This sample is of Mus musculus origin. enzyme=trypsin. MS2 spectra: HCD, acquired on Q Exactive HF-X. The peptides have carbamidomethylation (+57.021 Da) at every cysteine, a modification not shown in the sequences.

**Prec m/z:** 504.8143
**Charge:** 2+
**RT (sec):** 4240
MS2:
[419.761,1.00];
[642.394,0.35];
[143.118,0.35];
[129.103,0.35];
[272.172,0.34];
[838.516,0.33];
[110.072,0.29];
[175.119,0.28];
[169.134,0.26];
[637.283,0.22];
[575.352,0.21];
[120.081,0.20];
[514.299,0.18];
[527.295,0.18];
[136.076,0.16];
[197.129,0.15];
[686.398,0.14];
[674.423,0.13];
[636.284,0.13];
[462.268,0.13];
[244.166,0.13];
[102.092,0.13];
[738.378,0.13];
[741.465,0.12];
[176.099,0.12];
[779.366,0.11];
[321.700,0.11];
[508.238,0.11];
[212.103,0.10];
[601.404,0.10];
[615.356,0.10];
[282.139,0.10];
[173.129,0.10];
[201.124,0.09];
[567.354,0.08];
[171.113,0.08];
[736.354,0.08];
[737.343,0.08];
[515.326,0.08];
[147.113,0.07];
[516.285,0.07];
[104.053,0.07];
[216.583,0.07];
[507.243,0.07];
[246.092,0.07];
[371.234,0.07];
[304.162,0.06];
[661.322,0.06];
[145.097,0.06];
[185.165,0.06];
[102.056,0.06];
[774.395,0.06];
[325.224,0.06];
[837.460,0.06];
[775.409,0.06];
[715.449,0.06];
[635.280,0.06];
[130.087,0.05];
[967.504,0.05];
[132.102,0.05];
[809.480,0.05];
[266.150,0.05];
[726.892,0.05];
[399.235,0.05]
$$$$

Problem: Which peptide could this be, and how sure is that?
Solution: GIPVKLEPR 0.99

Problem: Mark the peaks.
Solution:
175.119 → y1
272.172 → y2
514.299 → y4
642.394 → y5
321.700 → y5^2
741.465 → y6
371.234 → y6^2
838.516 → y7
419.761 → y7^2
171.113 → b2
143.118 → a2
325.224 → int PVK
567.354 → int PVKLE
102.056 → immonium E